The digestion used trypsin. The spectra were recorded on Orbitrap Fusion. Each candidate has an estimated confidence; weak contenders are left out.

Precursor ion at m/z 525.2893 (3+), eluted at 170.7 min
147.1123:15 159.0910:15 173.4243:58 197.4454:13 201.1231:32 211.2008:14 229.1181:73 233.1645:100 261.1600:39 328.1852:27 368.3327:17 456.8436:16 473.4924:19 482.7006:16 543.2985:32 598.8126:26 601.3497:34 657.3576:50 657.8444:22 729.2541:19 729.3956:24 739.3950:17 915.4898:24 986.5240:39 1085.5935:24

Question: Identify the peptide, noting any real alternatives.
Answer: FIVEVAWQAHFVK - near certain, 99%

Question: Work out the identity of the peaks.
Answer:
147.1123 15 y1+
159.0910 15 Imm-W
173.4243 58 ?
197.4454 13 ?
201.1231 32 internal VE-CO
211.2008 14 ?
229.1181 73 internal VE
233.1645 100 a2+
261.1600 39 b2+
328.1852 27 internal VEV
368.3327 17 ?
456.8436 16 ?
473.4924 19 ?
482.7006 16 ?
543.2985 32 y9++
598.8126 26 y10-H2O++
601.3497 34 y5+
657.3576 50 y11++
657.8444 22 ?
729.2541 19 ?
729.3956 24 y6+
739.3950 17 ?
915.4898 24 y7+
986.5240 39 y8+
1085.5935 24 y9+

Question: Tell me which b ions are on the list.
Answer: b2.

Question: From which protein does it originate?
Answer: Phosphoenolpyruvate carboxykinase (ATP) (pckA, A0A3E2VHP9, Enterocloster citroniae), residues 130 to 142 (other genes whose proteins hold it: 2).

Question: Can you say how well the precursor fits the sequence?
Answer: The calculated value is m/z 525.2890, and the resulting error is +0.5 ppm.